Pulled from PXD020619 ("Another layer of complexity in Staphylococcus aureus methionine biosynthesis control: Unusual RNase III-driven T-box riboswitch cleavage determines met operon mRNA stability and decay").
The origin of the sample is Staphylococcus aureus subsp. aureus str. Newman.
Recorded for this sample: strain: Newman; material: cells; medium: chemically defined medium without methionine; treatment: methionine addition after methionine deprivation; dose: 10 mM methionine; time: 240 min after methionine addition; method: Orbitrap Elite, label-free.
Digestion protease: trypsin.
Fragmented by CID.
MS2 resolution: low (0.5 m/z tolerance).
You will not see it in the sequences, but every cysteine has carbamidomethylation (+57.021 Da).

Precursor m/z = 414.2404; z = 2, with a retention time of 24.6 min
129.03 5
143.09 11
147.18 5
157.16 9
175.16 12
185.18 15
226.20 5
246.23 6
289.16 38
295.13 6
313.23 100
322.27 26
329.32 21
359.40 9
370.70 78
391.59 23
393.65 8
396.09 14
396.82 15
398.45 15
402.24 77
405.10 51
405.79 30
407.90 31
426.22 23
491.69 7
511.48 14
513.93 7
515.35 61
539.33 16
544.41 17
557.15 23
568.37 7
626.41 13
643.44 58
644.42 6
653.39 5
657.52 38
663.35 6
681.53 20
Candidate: SPQLLNR, 99%
Elemental formula: C35H62N12O11
Theoretical neutral mass: 826.4661 Da
Bond coverage: 6 of 6
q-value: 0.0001
Stretches of unproven order: none
Annotated peaks: 157.16 a2 or y1-H2O | 175.16 y1 | 185.18 b2 | 289.16 y2 | 295.13 b3-H2O | 313.23 b3 | 322.27 y5^2+ | 370.70 y6^2+ | 402.24 y3 | 405.10 p-H2O^2+ | 426.22 b4 | 515.35 y4 | 539.33 b5 | 626.41 y5-NH3 | 643.44 y5 | 644.42 y5 isotope | 653.39 b6